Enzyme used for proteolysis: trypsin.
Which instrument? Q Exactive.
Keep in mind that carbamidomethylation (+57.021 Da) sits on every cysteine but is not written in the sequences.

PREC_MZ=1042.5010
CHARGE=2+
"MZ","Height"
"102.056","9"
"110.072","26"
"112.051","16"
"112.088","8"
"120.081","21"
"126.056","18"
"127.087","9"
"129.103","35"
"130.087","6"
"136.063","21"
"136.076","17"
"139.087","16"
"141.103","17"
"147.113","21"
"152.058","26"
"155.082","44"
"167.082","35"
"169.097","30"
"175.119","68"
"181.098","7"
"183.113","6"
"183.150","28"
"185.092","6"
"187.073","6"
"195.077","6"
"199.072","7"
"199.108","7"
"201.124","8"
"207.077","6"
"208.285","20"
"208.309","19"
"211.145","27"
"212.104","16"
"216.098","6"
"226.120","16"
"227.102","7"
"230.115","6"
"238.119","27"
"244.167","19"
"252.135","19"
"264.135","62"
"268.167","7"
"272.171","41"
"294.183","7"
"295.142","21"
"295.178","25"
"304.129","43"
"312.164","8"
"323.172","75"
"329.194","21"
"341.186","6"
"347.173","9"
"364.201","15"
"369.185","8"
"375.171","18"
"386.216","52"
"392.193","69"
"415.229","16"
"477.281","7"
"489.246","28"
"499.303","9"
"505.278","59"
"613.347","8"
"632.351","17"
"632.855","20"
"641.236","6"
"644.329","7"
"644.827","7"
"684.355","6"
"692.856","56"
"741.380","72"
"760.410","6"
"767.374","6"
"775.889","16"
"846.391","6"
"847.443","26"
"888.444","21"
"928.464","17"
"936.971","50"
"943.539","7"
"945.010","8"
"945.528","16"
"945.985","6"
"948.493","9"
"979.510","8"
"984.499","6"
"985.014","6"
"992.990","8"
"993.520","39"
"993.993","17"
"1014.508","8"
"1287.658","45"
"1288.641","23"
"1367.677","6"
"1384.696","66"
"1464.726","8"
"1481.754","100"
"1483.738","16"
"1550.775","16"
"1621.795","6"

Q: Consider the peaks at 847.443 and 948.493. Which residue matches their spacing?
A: Taking the difference yields 101.050, in agreement with threonine (T), residue mass 101.048.

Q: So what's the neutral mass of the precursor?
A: Result 2082.987 Da; calc: (m/z − 1.00728) × 2.

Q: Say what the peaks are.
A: R-NH3 immonium (112.088) | F immonium (120.081) | PG-CO internal (127.087) | PA-CO internal (141.103) | PG internal (155.082) | PA internal (169.097) | y1 (175.119) | a2 (183.150) | b2 (211.145) | PN internal (212.104) | GPA internal (226.120) | QT internal (230.115) | PGP internal (252.135) | b3 (268.167) | y3-NH3 (312.164) | PGPA internal (323.172) | y3 (329.194) | y4-NH3 (369.185) | y4 (386.216) | y5 (499.303) | b6-H3PO4 (505.278) | y6 (613.347) | y12++ (644.329) | y12++ 13C (644.827) | y13++ (692.856) | y14++ (741.380) | y7 (760.410) | y15-H3PO4++ (775.889) | y8 (847.443) | y18-H3PO4++ (888.444) | y19-H3PO4++ (936.971) | y9 (948.493) | parent-H3PO4++ (993.520) | y12 (1287.658) | y13-NH3 (1367.677) | y13 (1384.696) | y14-NH3 (1464.726) | y14 (1481.754) | y15-H3PO4 (1550.775) | y16-H3PO4 (1621.795)

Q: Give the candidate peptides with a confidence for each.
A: IPGPAS[Phospho]PPPNQTSFNIGPGR
Est. probability: 99%

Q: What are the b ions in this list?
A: b2 and b3.